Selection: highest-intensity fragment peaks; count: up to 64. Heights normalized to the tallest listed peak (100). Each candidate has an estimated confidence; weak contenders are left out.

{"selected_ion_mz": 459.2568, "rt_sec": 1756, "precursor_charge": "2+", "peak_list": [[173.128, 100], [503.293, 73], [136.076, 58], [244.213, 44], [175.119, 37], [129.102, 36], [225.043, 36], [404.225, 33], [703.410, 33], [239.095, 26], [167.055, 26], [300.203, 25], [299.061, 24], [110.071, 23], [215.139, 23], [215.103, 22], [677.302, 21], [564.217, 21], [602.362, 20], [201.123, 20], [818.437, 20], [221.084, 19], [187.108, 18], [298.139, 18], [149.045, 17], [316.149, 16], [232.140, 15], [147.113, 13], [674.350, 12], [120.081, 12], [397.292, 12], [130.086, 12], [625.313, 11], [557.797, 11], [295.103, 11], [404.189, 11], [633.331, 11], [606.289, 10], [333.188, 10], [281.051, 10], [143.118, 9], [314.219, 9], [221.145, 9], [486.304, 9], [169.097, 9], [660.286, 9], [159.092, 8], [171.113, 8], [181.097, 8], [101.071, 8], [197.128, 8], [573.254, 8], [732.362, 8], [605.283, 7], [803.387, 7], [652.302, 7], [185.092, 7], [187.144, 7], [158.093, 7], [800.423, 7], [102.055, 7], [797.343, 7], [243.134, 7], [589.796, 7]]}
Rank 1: VDTVVAASR
Conf.: 0.99
Modified residues: none
Formula: C38H68N12O14
Calculated monoisotopic mass: 916.4978 Da
Precursor mass error: +1.4 ppm
Backbone bonds with an ion: 7 of 8
Source protein: AMP deaminase, putative (EHI_120890, C4M7Q5)
Residues: 863-871
Species: Entamoeba histolytica
Observed mass: 916.499 Da
Residues the ladder does not order: A7-S8
Peak assignments: {"y(1)-17": 158.093, "y(1)": 175.119, "a(2)": 187.108, "b(2)": 215.103, "b(3)-18": 298.139, "b(3)": 316.149, "y(3)": 333.188, "y(4)": 404.225, "y(5)": 503.293, "y(6)": 602.362, "y(7)": 703.410, "y(8)-18": 800.423, "y(8)": 818.437}

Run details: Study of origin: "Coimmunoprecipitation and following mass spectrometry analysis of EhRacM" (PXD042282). The biological source of the sample is Entamoeba histolytica HM-1:IMSS. Sample details: strain: HM-1:IMSS; material: trophozoites; genotype: HA-EhRacM overexpression; treatment: DSP crosslinking; medium: BIS medium; extract: anti-HA co-immunoprecipitation eluate. Digestion was done with trypsin. Instrument: Orbitrap Fusion Lumos.